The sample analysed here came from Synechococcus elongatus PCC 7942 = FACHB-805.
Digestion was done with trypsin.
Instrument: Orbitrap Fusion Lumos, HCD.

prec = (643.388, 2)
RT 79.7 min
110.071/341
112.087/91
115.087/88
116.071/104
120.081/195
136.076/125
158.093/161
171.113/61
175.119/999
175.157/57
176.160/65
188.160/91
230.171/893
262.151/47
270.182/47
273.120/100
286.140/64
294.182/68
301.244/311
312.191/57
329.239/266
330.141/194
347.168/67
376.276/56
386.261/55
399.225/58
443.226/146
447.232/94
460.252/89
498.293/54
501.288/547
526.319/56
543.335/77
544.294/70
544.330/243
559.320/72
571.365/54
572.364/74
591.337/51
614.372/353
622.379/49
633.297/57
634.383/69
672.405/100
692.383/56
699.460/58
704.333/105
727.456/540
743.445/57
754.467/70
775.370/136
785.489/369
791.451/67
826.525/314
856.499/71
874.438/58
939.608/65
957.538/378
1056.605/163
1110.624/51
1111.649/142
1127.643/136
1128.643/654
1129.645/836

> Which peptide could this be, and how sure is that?
1. (tmt)-VGDILVLGDR | firm

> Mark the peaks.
{"y1": 175.119, "intact tag": 230.171, "b3": 501.288, "b5": 727.456, "y9": 957.538, "y7": 785.489, "b4": 614.372, "b6": 826.525, "a1": 301.244, "b1": 329.239, "y3-17": 330.141, "y1-17": 158.093, "y4-17": 443.226, "b9": 1111.649, "y6": 672.405, "y2-17": 273.120, "R-17 immonium": 112.087, "y4": 460.252, "y5": 559.320, "precursor-18^2+": 634.383, "y3": 347.168, "b7": 939.608, "int(GDI)": 286.140, "int(LG)": 171.113, "int(GDIL)": 399.225, "a5": 699.460, "b2": 386.261, "int(VLG)": 270.182}

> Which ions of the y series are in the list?
y1, y3, y4, y5, y6, y7 and y9.